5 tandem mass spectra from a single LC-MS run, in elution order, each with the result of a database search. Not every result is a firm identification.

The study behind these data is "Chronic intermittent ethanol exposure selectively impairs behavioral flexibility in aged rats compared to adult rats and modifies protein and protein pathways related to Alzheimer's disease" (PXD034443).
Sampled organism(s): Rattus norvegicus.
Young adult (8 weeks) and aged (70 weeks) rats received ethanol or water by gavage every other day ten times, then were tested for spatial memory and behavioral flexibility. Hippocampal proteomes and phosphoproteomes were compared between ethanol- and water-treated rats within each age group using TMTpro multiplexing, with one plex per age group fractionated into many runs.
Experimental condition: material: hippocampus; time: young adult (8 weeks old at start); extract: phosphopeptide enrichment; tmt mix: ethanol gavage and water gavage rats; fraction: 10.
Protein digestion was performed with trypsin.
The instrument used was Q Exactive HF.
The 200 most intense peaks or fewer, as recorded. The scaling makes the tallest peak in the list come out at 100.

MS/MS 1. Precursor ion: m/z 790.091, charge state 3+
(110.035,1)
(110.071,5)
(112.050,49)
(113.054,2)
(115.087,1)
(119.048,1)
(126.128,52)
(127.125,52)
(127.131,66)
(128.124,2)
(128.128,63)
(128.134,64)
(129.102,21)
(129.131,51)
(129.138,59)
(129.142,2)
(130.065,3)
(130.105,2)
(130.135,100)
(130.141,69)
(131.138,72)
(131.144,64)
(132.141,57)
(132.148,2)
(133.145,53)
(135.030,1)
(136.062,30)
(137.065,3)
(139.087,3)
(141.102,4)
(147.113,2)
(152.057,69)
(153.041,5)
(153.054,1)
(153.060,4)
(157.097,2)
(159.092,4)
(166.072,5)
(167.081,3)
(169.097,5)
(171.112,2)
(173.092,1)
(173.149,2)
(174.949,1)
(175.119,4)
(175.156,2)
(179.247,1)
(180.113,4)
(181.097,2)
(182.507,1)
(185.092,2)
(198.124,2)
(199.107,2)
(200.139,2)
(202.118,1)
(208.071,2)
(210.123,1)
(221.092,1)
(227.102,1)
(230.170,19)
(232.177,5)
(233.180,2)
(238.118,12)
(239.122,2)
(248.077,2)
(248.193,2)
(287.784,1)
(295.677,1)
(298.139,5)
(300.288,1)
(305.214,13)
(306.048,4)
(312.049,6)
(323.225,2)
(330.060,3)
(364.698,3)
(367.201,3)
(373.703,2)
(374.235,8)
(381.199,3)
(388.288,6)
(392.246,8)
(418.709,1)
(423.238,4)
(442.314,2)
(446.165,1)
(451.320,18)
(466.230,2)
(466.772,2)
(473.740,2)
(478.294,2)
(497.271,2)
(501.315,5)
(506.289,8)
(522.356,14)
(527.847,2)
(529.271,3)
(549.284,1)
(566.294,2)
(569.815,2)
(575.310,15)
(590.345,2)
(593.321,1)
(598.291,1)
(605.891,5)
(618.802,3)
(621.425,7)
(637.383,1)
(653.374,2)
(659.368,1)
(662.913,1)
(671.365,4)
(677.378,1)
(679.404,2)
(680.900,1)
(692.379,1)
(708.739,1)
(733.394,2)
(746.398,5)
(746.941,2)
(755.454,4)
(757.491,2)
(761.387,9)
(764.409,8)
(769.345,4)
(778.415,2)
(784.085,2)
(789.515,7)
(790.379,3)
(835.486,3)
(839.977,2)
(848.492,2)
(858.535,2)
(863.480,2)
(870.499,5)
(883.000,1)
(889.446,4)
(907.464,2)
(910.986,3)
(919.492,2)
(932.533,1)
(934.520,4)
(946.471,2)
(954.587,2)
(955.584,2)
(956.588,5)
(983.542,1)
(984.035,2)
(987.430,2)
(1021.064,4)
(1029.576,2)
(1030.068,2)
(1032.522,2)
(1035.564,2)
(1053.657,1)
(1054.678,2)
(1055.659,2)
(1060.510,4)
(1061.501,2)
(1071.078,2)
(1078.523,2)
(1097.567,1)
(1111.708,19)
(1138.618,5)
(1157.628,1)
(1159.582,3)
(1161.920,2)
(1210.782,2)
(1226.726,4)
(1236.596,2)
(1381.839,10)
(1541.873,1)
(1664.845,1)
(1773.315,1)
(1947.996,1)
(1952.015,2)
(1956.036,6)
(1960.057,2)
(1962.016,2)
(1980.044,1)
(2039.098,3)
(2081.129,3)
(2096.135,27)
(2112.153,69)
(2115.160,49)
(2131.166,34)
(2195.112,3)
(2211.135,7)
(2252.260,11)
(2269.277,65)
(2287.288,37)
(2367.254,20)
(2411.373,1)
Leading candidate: (tmtpro)-SNS(ph)WQGNVGGNK(tmtpro)K(tmtpro)
Certainty: 90%
Peak labels: reporter = 126.128, reporter = 127.125, reporter = 127.131, reporter = 128.124, reporter = 128.128, reporter = 128.134, reporter = 129.131, reporter = 129.138, reporter = 129.142, reporter = 130.135, reporter = 130.141, reporter = 131.138, reporter = 131.144, reporter = 132.141, reporter = 132.148, reporter = 133.145, imm W = 159.092, tag ion = 305.214, b1 = 392.246, y2++ = 442.314, y1 = 451.320, a2 = 478.294, b2 = 506.289, y4++ = 527.847, b3-H3PO4 = 575.310, y6++ = 605.891, y7++ = 662.913, y9-NH3++ = 746.941, y9++ = 755.454, b4-H3PO4 = 761.387, p-H2O+++ = 784.085, y10-NH3++ = 839.977, y10++ = 848.492, y11-H3PO4++ = 883.000, b5-H3PO4 = 889.446, b6-H3PO4 = 946.471, b5 = 987.430, y4 = 1054.678, b7-H3PO4 = 1060.510, y5 = 1111.708, b8-H3PO4 = 1159.582, y6 = 1210.782, y8 = 1381.839

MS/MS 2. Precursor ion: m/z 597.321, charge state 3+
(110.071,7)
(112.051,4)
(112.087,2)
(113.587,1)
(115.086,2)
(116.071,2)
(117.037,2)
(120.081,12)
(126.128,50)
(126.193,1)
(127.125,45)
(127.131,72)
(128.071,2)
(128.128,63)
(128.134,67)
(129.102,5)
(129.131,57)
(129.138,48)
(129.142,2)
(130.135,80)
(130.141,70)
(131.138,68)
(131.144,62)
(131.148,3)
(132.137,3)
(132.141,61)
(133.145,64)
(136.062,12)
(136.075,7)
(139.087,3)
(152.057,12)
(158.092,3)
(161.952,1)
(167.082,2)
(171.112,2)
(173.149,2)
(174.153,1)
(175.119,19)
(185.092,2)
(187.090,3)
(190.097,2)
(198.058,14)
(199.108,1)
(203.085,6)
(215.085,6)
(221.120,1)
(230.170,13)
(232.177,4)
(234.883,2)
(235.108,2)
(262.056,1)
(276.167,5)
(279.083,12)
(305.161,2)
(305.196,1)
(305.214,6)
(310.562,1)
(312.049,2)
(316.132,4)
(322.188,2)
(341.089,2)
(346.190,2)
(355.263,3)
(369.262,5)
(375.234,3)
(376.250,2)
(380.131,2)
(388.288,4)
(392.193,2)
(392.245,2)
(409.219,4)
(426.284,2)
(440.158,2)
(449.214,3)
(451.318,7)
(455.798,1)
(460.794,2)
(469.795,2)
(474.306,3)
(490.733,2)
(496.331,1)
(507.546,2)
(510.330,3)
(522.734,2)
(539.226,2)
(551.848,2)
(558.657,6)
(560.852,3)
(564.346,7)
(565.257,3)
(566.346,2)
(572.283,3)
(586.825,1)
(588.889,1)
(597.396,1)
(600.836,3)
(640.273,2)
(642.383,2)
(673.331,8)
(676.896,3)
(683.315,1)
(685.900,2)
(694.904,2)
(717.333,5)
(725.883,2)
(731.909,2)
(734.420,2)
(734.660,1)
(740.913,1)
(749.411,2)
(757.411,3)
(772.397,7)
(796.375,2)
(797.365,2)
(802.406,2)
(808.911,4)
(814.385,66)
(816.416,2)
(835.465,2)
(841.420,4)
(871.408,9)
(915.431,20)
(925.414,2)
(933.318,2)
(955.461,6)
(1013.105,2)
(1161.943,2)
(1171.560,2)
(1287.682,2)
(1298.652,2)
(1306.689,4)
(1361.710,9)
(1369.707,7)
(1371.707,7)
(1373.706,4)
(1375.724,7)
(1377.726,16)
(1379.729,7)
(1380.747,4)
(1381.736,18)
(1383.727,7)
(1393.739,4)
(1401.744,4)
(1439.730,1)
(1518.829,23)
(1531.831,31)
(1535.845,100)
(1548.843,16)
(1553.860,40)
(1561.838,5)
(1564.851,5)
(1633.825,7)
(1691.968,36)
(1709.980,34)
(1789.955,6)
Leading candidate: (tmtpro)-K(tmtpro)NS(ph)VTYSFR
Certainty: 90%
Peak labels: imm R-NH3 = 112.087, imm F = 120.081, reporter = 126.128, reporter = 127.125, reporter = 127.131, reporter = 128.128, reporter = 128.134, reporter = 129.131, reporter = 129.138, reporter = 129.142, reporter = 130.135, reporter = 130.141, reporter = 131.138, reporter = 131.144, reporter = 131.148, reporter = 132.137, reporter = 132.141, reporter = 133.145, imm Y = 136.075, y1-NH3 = 158.092, y1 = 175.119, y2-NH3 = 305.161, tag ion = 305.214, y2 = 322.188, b1++ = 369.262, y3-NH3 = 392.193, y3 = 409.219, b2++ = 426.284, b3-H3PO4++ = 460.794, b4-H3PO4++ = 510.330, b5-H3PO4++ = 560.852, y4 = 572.283, b5-H2O++ = 600.836, b6-H3PO4++ = 642.383, y5 = 673.331, b7-H3PO4++ = 685.900, b7-H2O++ = 725.883, y6 = 772.397, y7-H3PO4 = 841.420, y8-H3PO4 = 955.461, b6 = 1381.736, p = 1789.955

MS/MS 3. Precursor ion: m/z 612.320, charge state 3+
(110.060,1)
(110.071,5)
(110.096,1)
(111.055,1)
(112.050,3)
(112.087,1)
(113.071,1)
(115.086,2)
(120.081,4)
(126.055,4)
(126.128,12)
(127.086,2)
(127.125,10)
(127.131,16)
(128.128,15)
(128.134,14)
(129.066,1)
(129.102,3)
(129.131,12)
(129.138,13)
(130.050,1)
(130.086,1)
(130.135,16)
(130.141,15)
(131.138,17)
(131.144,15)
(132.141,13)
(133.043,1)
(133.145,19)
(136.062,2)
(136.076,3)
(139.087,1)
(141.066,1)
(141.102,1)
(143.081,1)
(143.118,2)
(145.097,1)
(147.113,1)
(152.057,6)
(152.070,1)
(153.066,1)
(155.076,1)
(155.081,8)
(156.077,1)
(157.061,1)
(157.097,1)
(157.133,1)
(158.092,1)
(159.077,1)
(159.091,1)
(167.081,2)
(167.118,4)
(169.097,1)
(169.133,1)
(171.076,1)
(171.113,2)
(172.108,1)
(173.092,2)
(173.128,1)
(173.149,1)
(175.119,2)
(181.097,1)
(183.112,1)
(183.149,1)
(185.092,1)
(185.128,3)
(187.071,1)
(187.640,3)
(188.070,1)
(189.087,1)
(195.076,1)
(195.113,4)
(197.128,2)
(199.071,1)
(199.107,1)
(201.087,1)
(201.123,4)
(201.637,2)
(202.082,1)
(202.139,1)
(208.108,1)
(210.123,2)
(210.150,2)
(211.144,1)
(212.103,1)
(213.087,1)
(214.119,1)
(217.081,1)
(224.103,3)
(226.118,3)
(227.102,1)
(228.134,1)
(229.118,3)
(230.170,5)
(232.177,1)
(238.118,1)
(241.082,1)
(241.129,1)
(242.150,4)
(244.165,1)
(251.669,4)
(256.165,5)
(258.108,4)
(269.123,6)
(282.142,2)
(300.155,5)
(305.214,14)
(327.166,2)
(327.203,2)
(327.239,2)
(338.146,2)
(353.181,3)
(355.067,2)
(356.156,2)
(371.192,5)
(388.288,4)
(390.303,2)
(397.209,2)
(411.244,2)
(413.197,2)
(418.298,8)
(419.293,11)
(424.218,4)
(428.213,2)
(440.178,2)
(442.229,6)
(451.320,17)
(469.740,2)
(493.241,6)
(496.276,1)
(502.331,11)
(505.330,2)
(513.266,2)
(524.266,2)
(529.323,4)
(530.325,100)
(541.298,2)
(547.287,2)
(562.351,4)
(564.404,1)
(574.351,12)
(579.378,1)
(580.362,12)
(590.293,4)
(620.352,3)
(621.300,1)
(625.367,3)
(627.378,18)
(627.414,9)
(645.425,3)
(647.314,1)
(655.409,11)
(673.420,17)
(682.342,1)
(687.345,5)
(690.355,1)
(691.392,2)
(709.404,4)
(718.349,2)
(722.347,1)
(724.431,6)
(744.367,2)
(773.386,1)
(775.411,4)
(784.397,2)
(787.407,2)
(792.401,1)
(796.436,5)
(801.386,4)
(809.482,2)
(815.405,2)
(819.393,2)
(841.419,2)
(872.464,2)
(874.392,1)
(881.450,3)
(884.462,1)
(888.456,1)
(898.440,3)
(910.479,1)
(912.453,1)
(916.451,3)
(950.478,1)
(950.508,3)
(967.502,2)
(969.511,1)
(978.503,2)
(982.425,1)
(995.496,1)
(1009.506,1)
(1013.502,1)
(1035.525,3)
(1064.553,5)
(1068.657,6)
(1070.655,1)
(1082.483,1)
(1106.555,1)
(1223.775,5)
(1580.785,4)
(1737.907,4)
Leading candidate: (tmtpro)-ISS(ph)VPGNSEEK(tmtpro)
Certainty: 98%
Peak labels: reporter = 126.128, reporter = 127.125, reporter = 127.131, reporter = 128.128, reporter = 128.134, reporter = 129.131, reporter = 129.138, reporter = 130.135, reporter = 130.141, reporter = 131.138, reporter = 131.144, reporter = 132.141, reporter = 133.145, tag ion = 305.214, a1 = 390.303, b1 = 418.298, y1 = 451.320, b2 = 505.330, y7-NH3++ = 524.266, y2-H2O = 562.351, b3-H3PO4 = 574.351, y2 = 580.362, b4-H3PO4 = 673.420, y3-H2O = 691.392, y3 = 709.404, y4 = 796.436, y5 = 910.479, y6-NH3 = 950.478, y6 = 967.502, y7 = 1064.553

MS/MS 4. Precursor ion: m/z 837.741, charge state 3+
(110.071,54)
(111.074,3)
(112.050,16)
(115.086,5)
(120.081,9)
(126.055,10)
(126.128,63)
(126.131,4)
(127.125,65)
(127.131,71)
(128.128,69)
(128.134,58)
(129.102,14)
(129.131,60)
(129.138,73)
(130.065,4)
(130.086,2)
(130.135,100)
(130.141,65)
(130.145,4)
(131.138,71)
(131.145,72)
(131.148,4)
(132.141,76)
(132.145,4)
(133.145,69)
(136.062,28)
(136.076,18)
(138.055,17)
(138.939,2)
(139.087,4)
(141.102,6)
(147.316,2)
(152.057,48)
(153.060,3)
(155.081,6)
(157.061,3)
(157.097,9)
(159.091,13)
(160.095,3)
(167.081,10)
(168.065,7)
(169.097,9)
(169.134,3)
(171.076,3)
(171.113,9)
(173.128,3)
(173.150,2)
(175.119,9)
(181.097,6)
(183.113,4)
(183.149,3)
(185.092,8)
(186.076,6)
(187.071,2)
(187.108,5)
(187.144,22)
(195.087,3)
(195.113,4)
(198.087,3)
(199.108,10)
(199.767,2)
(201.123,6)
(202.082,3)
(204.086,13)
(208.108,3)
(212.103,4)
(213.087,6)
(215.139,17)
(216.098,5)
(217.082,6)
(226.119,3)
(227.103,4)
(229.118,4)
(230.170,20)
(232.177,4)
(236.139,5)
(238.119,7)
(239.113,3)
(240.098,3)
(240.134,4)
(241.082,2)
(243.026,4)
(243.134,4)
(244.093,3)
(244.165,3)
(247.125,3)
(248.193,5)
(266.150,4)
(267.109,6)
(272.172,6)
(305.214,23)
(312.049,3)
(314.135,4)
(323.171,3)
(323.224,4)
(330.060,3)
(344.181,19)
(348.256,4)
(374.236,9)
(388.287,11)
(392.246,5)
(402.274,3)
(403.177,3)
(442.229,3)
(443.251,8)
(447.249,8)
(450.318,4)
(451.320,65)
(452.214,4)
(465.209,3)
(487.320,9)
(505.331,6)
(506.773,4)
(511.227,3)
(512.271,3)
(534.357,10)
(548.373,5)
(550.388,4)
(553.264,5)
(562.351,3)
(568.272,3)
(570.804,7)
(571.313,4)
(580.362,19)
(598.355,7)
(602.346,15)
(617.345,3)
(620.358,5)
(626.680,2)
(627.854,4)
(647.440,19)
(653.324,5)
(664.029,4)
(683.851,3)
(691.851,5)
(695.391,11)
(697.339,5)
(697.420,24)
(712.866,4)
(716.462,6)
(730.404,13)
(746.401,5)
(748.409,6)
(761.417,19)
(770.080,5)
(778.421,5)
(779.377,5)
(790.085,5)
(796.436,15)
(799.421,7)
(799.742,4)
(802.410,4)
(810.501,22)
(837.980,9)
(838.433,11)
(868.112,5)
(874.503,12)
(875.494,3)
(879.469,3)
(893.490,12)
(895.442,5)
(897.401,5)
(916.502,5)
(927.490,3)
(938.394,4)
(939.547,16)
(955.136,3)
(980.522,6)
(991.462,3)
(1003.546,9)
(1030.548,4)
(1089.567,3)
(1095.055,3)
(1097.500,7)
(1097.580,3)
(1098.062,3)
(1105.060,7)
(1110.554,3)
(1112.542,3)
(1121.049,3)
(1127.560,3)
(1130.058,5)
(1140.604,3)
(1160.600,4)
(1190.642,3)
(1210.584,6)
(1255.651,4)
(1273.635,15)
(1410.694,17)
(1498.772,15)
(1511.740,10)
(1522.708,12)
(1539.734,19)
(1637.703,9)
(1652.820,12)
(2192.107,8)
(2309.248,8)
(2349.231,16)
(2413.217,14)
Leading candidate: (tmtpro)-SLDGAS(ph)VNENHEIYM(ox)K(tmtpro)
Certainty: 90%
Lower-ranked matches: (tmtpro)-S(ph)LDGASVNENHEIYM(ox)K(tmtpro) - 5%
Peak labels, assuming the first: imm H = 110.071, imm H isotope = 111.074, reporter = 126.128, reporter = 126.131, reporter = 127.125, reporter = 127.131, reporter = 128.128, reporter = 128.134, reporter = 129.131, reporter = 129.138, reporter = 130.135, reporter = 130.141, reporter = 130.145, reporter = 131.138, reporter = 131.145, reporter = 131.148, reporter = 132.141, reporter = 132.145, reporter = 133.145, imm Y = 136.076, DGA internal = 244.093, tag ion = 305.214, b1 = 392.246, y1 = 451.320, b2-H2O = 487.320, b2 = 505.331, y2-CH4SO = 534.357, y6++ = 570.804, y2 = 598.355, b3-H2O = 602.346, b3 = 620.358, y3-CH4SO = 697.420, b5-H2O = 730.404, b5 = 748.409, y3 = 761.417, y4-CH4SO = 810.501, y4 = 874.503, b6-H2O = 897.401, b7-H3PO4 = 916.502, y5-CH4SO = 939.547, y5 = 1003.546, b8-H3PO4 = 1030.548, y6 = 1140.604, y7-CH4SO = 1190.642, b10-H3PO4 = 1273.635, b11-H3PO4 = 1410.694, b12-H3PO4 = 1539.734, b12 = 1637.703, b13-H3PO4 = 1652.820

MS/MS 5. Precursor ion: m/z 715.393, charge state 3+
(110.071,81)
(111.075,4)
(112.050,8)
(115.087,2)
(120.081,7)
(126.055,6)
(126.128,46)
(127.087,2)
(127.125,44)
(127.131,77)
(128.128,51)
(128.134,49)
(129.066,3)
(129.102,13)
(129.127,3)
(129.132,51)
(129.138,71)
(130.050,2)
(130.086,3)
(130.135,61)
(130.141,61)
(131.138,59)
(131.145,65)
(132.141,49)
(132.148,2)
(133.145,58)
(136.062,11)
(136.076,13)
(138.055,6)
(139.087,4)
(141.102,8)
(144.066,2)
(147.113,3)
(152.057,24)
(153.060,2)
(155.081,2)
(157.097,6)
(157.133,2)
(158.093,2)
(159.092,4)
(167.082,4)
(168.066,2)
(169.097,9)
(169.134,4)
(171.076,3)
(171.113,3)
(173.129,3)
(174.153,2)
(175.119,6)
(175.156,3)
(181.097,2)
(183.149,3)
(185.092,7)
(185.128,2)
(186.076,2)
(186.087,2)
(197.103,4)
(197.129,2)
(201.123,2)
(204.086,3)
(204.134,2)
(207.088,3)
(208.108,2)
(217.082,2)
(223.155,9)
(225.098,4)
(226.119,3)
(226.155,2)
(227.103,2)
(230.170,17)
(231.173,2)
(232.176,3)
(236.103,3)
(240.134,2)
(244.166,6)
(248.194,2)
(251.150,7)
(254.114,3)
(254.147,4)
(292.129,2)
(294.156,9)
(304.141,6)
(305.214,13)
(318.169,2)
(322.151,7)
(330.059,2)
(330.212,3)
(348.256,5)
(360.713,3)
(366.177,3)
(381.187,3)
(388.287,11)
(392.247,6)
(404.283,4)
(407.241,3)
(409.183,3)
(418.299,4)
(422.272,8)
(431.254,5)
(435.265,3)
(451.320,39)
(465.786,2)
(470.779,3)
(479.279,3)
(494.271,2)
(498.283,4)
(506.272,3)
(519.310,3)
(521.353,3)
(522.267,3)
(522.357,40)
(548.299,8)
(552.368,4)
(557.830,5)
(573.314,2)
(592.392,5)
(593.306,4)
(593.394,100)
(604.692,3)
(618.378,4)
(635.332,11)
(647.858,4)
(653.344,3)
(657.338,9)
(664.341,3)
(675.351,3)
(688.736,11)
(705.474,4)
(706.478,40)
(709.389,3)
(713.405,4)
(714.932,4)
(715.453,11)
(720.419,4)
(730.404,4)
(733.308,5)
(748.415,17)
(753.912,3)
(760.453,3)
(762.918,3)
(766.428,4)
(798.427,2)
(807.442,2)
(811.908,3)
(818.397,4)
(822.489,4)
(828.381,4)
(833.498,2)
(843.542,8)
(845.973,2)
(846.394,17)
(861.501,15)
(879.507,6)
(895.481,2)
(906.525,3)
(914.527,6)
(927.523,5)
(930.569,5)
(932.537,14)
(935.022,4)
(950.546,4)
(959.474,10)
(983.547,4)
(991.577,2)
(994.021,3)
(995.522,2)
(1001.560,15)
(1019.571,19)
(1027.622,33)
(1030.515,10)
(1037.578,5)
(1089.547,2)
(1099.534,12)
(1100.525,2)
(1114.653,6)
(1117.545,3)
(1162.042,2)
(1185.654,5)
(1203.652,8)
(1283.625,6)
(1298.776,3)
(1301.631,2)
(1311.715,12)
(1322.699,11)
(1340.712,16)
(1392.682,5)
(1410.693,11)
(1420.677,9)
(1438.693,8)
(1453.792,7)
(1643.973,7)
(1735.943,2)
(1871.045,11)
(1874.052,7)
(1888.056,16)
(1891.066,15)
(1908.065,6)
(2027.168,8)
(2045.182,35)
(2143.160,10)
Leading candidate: (tmtpro)-SSS(ph)SLLASPSHIAAK(tmtpro)
Certainty: 45%
Lower-ranked matches: (tmtpro)-SS(ph)SSLLASPSHIAAK(tmtpro) - 45%; (tmtpro)-SSSS(ph)LLASPSHIAAK(tmtpro) - 5%
Peak labels, assuming the first: imm H = 110.071, imm H isotope = 111.075, reporter = 126.128, reporter = 127.125, reporter = 127.131, reporter = 128.128, reporter = 128.134, reporter = 129.127, reporter = 129.132, reporter = 129.138, reporter = 130.135, reporter = 130.141, reporter = 131.138, reporter = 131.145, reporter = 132.141, reporter = 132.148, reporter = 133.145, SP-CO internal = 157.097, LA-CO internal = 157.133, SP-H2O internal = 167.082, SL-CO internal = 173.129, SP internal = 185.092, LA internal = 185.128, SH-CO internal = 197.103, SL internal = 201.123, SH-H2O internal = 207.088, HI-CO internal = 223.155, SH internal = 225.098, HI internal = 251.150, PSH-H2O internal = 304.141, tag ion = 305.214, PSH internal = 322.151, b1 = 392.247, SPSH internal = 409.183, y5++ = 422.272, y1 = 451.320, y6++ = 465.786, b2 = 479.279, PSHIA internal = 506.272, y2 = 522.357, b3-H3PO4 = 548.299, y8++ = 557.830, y3 = 593.394, b4-H3PO4 = 635.332, y4 = 706.478, p-H2O+++ = 709.389, b4 = 733.308, b5-H3PO4 = 748.415, b13-H3PO4++ = 762.918, b13++ = 811.908, a5 = 818.397, b5-H2O = 828.381, y5 = 843.542, b5 = 846.394, b6-H3PO4 = 861.501, y6 = 930.569, b7-H3PO4 = 932.537, b6 = 959.474, b8-H3PO4 = 1019.571, y7 = 1027.622, b7 = 1030.515, a8 = 1089.547, b8-H2O = 1099.534, y8 = 1114.653, b8 = 1117.545, b10-H3PO4 = 1203.652, b10-H2O = 1283.625, y10 = 1298.776, b10 = 1301.631, b11-H3PO4 = 1340.712, a11 = 1410.693, b11-H2O = 1420.677, b11 = 1438.693, b12-H3PO4 = 1453.792